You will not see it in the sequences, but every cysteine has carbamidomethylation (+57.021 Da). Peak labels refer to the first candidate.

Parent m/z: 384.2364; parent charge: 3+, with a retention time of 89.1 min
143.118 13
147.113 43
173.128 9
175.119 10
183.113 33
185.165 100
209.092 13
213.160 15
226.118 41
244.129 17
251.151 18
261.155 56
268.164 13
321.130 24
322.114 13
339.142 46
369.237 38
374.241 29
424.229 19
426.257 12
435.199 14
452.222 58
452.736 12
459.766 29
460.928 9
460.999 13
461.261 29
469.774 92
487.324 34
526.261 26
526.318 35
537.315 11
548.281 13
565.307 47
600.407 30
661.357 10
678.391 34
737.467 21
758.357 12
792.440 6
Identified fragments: {"147.113": "y1 +K", "261.155": "y2 +N", "374.241": "y3 +L", "487.324": "y4 +I", "600.407": "y5 +L", "737.467": "y6 +H", "369.237": "y6++", "426.257": "y7++ +N", "469.774": "y8++ +S", "526.318": "y9++ +I", "213.160": "b2 +VI", "244.129": "y2-NH3", "461.261": "y8-NH3++", "185.165": "a2", "251.151": "int. HL", "321.130": "int. SNH-H2O", "339.142": "int. SNH", "452.222": "int. ISNH"}
Putative peptide: VISNHLILNK
How sure: 99%
Theoretical neutral mass: 1149.6870 Da; Error: +0.3 ppm; Share of listed intensity explained: 63%; Backbone bonds with an ion: 9 of 9; Observed mass: 1149.687 Da

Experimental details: Species: Homo sapiens. Sample details: strain: U2OS; material: whole cell lysate; method: SILAC (light vs heavy arginine), Q Exactive Top10 DDA. Which fragmentation method? HCD.